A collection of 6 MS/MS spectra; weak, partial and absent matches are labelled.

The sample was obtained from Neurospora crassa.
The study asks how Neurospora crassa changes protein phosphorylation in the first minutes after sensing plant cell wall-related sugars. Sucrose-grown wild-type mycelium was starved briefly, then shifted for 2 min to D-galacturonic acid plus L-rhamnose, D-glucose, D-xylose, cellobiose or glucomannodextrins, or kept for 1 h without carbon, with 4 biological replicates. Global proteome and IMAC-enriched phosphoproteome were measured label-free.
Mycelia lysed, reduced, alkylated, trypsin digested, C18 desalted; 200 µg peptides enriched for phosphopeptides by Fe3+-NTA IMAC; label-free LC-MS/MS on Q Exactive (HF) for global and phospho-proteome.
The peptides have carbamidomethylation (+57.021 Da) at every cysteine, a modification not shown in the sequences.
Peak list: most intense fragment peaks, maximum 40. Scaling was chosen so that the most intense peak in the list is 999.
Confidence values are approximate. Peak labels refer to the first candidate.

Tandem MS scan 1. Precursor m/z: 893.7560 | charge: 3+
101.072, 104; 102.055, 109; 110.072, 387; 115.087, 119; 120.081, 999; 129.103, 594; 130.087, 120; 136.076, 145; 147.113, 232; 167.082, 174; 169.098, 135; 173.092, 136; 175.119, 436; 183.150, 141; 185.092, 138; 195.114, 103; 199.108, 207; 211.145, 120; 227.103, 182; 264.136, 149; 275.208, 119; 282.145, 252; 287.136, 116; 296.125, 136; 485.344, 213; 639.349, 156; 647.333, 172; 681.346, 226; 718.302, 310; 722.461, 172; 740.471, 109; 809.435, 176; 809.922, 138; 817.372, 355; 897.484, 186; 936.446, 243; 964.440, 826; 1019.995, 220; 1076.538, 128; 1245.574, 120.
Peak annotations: none made
Best hit: unknown

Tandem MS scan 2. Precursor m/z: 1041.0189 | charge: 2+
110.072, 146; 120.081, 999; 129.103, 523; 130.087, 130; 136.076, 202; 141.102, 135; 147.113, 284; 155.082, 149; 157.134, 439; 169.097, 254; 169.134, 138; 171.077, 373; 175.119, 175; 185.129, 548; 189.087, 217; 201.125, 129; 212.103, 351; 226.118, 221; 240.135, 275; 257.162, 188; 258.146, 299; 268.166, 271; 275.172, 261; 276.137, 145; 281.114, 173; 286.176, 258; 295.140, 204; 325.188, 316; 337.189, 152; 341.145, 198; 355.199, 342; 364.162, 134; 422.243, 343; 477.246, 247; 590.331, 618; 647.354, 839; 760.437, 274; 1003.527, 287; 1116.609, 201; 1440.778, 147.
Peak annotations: 147.113 is y1 +K, 275.172 is y2 +Q, 422.243 is y3 +F, 590.331 is y5 +PA, 647.354 is y6 +G, 760.437 is y7 +L, 1003.527 is y9 +NE, 1116.609 is y10 +L, 1440.778 is y13 +PNL, 185.129 is b2 +AL, 286.176 is b3 +T, 129.103 is y1-H2O, 130.087 is y1-NH3, 257.162 is y2-H2O, 258.146 is y2-NH3, 268.166 is b3-H2O, 355.199 is b4-H2O, 157.134 is a2, 141.102 is int PA-CO, 155.082 is int GP, 169.097 is int PA, 171.077 is int TS-H2O, 189.087 is int TS, 212.103 is int PN, 226.118 is int GPA, 276.137 is int FQ, 325.188 is int PNL, 120.081 is imm. F
Best hit: ALTSST(+79.97)PNLLNELGPAFQK, 0.75; or ALTSS(+79.97)TPNLLNELGPAFQK, 0.15; or ALTS(+79.97)STPNLLNELGPAFQK, 0.10

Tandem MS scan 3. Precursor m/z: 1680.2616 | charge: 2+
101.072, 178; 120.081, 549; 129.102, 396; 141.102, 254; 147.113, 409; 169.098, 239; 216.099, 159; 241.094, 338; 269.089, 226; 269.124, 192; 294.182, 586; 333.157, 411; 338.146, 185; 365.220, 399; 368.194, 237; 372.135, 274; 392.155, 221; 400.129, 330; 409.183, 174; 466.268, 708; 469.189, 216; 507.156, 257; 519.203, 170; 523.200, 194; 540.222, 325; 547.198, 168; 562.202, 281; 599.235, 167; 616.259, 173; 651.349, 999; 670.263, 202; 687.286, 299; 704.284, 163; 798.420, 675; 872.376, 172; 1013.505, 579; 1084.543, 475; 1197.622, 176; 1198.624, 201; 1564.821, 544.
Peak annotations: 147.113 is y1 +K, 294.182 is y2 +F, 365.220 is y3 +A, 466.268 is y4 +T, 651.349 is y6 +GQ, 798.420 is y7 +F, 1013.505 is y9 +SQ, 1084.543 is y10 +A, 1197.622 is y11 +L, 1564.821 is y15, 169.098 is b2 +AP, 507.156 is b5 +S(+79.97)GN, 129.102 is y1-H2O, 409.183 is b5-H3PO4, 540.222 is b6-H3PO4, 687.286 is b7-H3PO4, 872.376 is b9-H3PO4, 141.102 is a2, 216.099 is int SQ, 333.157 is int FGQ, 368.194 is int PAAQ, 101.072 is imm. Q, 120.081 is imm. F, 1198.624 is y11 M+1
Best hit: APS(+79.97)GNMFGQYGNFINDPAAQLASQFGQTAFK at M+2, 0.98
Modified residues: phosphorylation on S3
Bonds covered: 12 of 30
Residues whose order the peaks leave open: A1-P2, S3-N5, M6-D16, P17-Q20, S23-Q24, G26-Q27

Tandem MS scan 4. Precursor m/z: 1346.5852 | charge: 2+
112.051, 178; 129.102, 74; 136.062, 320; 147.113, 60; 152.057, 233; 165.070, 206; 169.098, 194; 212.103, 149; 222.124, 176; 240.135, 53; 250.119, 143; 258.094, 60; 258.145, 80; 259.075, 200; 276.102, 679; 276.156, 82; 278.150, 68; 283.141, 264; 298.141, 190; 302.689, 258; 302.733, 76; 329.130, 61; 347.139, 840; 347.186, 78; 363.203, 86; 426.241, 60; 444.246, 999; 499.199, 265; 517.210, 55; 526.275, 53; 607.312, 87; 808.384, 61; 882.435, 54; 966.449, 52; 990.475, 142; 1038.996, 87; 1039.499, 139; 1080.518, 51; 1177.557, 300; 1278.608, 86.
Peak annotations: none made
Best hit: unidentified

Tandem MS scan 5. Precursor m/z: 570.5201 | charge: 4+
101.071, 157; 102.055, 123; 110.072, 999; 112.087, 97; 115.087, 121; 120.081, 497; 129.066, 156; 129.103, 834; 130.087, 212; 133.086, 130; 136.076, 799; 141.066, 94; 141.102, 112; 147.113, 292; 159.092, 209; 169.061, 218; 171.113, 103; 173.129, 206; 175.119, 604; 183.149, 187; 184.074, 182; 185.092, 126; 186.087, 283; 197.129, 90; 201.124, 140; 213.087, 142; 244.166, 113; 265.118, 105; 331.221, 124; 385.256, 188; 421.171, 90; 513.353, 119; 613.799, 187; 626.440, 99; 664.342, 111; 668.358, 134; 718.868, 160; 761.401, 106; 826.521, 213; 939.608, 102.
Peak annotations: none made
Best hit: unassigned

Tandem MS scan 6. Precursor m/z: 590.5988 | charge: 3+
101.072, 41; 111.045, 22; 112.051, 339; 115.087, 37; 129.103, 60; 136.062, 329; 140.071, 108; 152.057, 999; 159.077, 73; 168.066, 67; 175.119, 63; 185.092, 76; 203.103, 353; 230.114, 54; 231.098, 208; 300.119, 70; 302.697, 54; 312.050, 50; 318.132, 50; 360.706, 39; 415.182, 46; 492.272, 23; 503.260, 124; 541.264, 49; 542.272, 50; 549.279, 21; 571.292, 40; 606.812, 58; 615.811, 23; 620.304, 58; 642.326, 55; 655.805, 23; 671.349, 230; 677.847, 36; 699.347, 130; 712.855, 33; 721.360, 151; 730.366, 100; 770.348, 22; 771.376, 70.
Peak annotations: none made
Best hit: unassigned